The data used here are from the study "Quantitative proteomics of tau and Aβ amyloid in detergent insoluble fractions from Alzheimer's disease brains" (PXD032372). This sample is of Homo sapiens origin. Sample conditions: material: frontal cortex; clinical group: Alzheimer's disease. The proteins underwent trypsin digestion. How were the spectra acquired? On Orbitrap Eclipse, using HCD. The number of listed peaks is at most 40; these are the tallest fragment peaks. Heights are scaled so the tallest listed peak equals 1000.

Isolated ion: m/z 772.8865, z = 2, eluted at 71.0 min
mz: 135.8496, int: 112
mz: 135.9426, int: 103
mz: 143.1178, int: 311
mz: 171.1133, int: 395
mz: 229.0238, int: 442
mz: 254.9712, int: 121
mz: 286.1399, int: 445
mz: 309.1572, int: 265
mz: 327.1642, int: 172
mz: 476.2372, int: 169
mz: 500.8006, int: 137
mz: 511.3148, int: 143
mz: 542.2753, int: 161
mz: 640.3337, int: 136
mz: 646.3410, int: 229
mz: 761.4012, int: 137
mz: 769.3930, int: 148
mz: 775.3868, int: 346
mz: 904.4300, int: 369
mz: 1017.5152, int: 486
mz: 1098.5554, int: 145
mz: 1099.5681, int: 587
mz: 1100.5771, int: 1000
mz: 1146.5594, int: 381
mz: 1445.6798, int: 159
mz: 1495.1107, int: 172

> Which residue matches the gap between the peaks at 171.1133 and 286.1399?
The interval measures 115.0266 and matches aspartate (D), residue mass 115.0269.

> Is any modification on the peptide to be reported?
No.

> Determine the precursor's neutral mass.
1543.758 Da; that is (m/z − 1.00728) times 2.

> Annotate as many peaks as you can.
a(2) = 143.1178, b(2) = 171.1133, b(3) = 286.1399, y(4) = 476.2372, y(6) = 646.3410, y(7) = 775.3868, y(8) = 904.4300, y(9) = 1017.5152, y(10) = 1146.5594

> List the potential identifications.
VADLELEEGLAEEK 99%

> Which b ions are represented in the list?
b2 and b3.

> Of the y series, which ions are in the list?
y4, y6, y7, y8, y9 and y10.

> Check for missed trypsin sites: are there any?
No missed cleavages.

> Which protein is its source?
Calcium/calmodulin-dependent protein kinase type IV (CAMK4, Q16566), residues 427 to 440.